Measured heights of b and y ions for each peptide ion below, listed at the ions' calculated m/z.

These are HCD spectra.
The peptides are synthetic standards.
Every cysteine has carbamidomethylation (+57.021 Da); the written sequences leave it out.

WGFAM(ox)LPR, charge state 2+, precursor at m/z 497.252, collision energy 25
    175.119[2] <y1>
    244.108[42] <b2>
    272.172[19] <y2>
    302.168[2] <y5 2+>
    375.702[17] <y6 2+>
    385.256[14] <y3>
    391.176[17] <b3>
    404.213[1] <y7 2+>
    462.214[3] <b4>
    532.291[24] <y4>
    603.328[69] <y5>
    609.249[2] <b5>
    722.333[4] <b6>
    750.397[58] <y6>
    807.418[100] <y7>

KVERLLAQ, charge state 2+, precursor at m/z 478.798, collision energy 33
    147.076[93] <y1>
    218.114[44] <y2>
    228.171[7] <b2>
    257.161[1] <b4 2+>
    313.703[3] <b5 2+>
    331.198[2] <y3>
    357.213[2] <b3>
    370.245[15] <b6 2+>
    405.763[21] <b7 2+>
    444.282[1] <y4>
    513.314[6] <b4>
    600.383[12] <y5>
    626.398[8] <b5>
    729.425[90] <y6>
    739.482[33] <b6>
    810.520[47] <b7>
    828.494[100] <y7>

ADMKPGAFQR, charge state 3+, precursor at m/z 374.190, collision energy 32
    175.119[10] <y1>
    187.071[6] <b2>
    225.627[1] <y3 2+>
    261.145[1] <y4 2+>
    303.178[6] <y2>
    336.163[1] <b7 2+>
    338.182[15] <y6 2+>
    402.230[5] <y7 2+>
    446.207[1] <b4>
    450.246[7] <y3>
    467.750[1] <y8 2+>
    521.283[4] <y4>
    525.263[1] <y9 2+>
    578.305[15] <y5>
    600.281[1] <b6>
    671.318[1] <b7>
    675.357[100] <y6>
    803.452[3] <y7>

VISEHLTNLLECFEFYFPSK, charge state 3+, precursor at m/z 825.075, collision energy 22
    147.113[6] <y1>
    213.160[9] <b2>
    234.145[8] <y2>
    331.198[100] <y3>
    447.738[5] <b8 2+>
    478.266[59] <y4>
    504.280[34] <b9 2+>
    532.758[5] <y8 2+>
    560.822[15] <b10 2+>
    612.773[16] <y9 2+>
    625.343[20] <b11 2+>
    641.329[28] <y5>
    677.295[10] <y10 2+>
    705.358[19] <b12 2+>
    778.893[9] <b13 2+>
    780.425[8] <b7>
    788.398[47] <y6>
    790.379[5] <y12 2+>
    843.414[27] <b14 2+>
    894.468[15] <b8>
    916.948[16] <b15 2+>
    917.440[49] <y7>
    998.480[27] <b16 2+>
    1007.552[41] <b9>
    1064.509[30] <y8>
    1072.014[8] <b17 2+>
    1120.636[26] <b10>
    1131.033[8] <y18 2+>
    1224.539[25] <y9>
    1249.679[24] <b11>
    1353.582[31] <y10>

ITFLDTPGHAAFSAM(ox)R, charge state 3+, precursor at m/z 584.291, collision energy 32
    175.119[6] <y1>
    215.139[42] <b2>
    322.154[1] <y2>
    362.207[9] <b3>
    393.191[5] <y3>
    453.716[19] <y8 2+>
    475.292[1] <b4>
    480.223[10] <y4>
    482.227[7] <y9 2+>
    530.753[100] <y10 2+>
    581.277[46] <y11 2+>
    627.292[13] <y5>
    638.791[36] <y12 2+>
    695.333[40] <y13 2+>
    698.329[26] <y6>
    768.867[42] <y14 2+>
    769.366[61] <y7>
    819.391[21] <y15 2+>
    906.425[6] <y8>
    963.447[8] <y9>
    1060.499[29] <y10>
    1161.547[2] <y11>
    1276.574[4] <y12>

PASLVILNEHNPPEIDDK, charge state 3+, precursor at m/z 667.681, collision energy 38
    147.113[29] <y1>
    169.097[50] <b2>
    256.129[48] <b3>
    262.140[43] <y2>
    369.213[21] <b4>
    377.167[19] <y3>
    468.282[14] <b5>
    490.251[13] <y4>
    532.754[3] <y9 2+>
    581.366[5] <b6>
    594.822[3] <b11 2+>
    619.293[4] <y5>
    654.297[4] <y11 2+>
    710.839[3] <y12 2+>
    716.346[21] <y6>
    767.381[5] <y13 2+>
    813.399[100] <y7>
    927.442[12] <y8>
    937.535[4] <b9>
    1064.501[6] <y9>
    1307.586[8] <y11>
    1420.670[4] <y12>